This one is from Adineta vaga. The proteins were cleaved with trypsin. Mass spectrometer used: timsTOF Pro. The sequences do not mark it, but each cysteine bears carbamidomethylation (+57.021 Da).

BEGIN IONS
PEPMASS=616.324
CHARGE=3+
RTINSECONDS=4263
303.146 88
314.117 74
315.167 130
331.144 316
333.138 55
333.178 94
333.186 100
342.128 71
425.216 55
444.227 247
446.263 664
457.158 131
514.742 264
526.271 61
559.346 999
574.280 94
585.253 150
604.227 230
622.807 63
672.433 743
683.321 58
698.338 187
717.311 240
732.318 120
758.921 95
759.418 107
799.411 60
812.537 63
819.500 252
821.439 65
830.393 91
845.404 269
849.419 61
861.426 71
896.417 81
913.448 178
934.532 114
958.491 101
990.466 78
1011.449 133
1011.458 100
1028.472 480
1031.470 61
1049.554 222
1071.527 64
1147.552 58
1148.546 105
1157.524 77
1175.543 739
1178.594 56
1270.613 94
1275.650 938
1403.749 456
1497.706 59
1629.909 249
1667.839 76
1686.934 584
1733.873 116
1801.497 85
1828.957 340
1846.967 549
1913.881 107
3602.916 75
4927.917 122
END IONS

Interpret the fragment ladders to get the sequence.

From precursor m/z 616.324 and charge 3+, the neutral mass comes to 1845.950 Da.

y series read C-terminus first; origin at water plus a proton (19.018):
y ion 333.178: +314.160 = possibly K + W (order not shown)
y ion 446.263: +113.085 = L/I
y ion 559.346: +113.083 = L/I
y ion 672.433: +113.087 = L/I
y ion 819.500: +147.067 = F
y ion 934.532: +115.032 = D
y ion 1049.554: +115.022 = D
y ion 1178.594: +129.040 = E
y ion 1275.650: +97.056 = P
y ion 1403.749: +128.099 = K
y ion 1629.909: +226.160 = tentatively L/I + L/I
y ion 1686.934: +57.025 = G
Remainder from the last y ion to MH+: 160.02 = C(+57.02)

Series: b; read from: N-terminus; start: a proton (1.007):
b ion 331.144: +330.137 = an unassigned stretch
b ion 444.227: +113.083 = L/I
b ion 913.448: +469.221 = an unassigned stretch
b ion 1028.472: +115.024 = D
b ion 1175.543: +147.071 = F

The complement of y 1629.909 lies 113.09 from b 331.144: L/I

Putting the steps together: CGLLKPEDDFLLL<314.160>. This is not a full sequence. L = Leu or Ile.

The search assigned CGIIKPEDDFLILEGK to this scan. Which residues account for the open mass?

The gap of 314.160 is EGK, calculated 314.159.
Total: 1845.955 Da calculated, 1845.950 Da from the precursor.

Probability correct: 99%
Peak assignments:
m/z 333.178: y3 +EGK
m/z 446.263: y4 +L
m/z 559.346: y5 +I
m/z 672.433: y6 +L
m/z 819.500: y7 +F
m/z 934.532: y8 +D
m/z 1049.554: y9 +D
m/z 1178.594: y10 +E
m/z 1275.650: y11 +P
m/z 1403.749: y12 +K
m/z 758.921: y13 2+ +I
m/z 1629.909: y14 +I
m/z 1686.934: y15 +G
m/z 331.144: b3 +CGI
m/z 444.227: b4 +I
m/z 913.448: b8
m/z 1028.472: b9 +D
m/z 514.742: b9 2+
m/z 1175.543: b10 +F
m/z 315.167: y3-H2O
m/z 896.417: b8-NH3
m/z 1011.449: b9-NH3
m/z 1157.524: b10-H2O
m/z 1270.613: b11-H2O
m/z 303.146: a3
m/z 1147.552: a10
m/z 1846.967: precursor
m/z 342.128: int(PED)
m/z 457.158: int(PEDD)
m/z 604.227: int(PEDDF)
m/z 717.311: int(PEDDFL)
m/z 759.418: y13 2+ 13C